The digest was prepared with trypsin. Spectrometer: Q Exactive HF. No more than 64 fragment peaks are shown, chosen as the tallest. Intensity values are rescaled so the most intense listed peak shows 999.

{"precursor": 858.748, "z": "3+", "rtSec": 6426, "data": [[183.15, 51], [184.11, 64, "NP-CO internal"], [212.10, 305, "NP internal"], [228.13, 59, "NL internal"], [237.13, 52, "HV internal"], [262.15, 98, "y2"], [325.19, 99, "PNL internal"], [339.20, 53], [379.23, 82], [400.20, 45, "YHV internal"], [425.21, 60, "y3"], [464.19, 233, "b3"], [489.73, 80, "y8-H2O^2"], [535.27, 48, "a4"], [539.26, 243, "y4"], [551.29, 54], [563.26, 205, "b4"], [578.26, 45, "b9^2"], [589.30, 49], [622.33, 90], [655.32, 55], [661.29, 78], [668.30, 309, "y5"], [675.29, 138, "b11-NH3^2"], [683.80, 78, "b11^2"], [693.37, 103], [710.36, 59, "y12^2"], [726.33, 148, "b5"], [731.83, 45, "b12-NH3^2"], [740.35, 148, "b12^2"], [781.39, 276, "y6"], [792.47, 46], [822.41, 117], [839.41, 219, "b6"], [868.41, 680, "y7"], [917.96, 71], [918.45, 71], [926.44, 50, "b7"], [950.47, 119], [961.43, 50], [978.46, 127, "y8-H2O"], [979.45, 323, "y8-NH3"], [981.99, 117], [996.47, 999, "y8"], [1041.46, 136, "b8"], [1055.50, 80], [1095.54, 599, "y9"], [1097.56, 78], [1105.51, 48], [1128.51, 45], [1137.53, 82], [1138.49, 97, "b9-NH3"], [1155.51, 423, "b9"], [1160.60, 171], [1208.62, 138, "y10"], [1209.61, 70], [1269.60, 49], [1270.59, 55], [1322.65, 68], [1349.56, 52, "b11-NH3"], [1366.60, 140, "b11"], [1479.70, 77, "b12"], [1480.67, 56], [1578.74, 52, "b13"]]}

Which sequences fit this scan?
YYHVYISDNPNLVQSIENYSR
Estimated confidence: high, 99%
Close rivals: none in contention

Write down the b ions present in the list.
b3, b4, b5, b6, b7, b8, b9, b11, b12 and b13.

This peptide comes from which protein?
Lipoprotein (BATR1942_13985, A0ABM5M0W3), residues 140 to 160.

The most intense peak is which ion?
m/z 996.47 is y8: the last 8 residues (QSIENYSR), charge 1+.

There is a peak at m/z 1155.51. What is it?
It is b9 at m/z 1155.51: the first 9 residues (YYHVYISDN), charge 1+.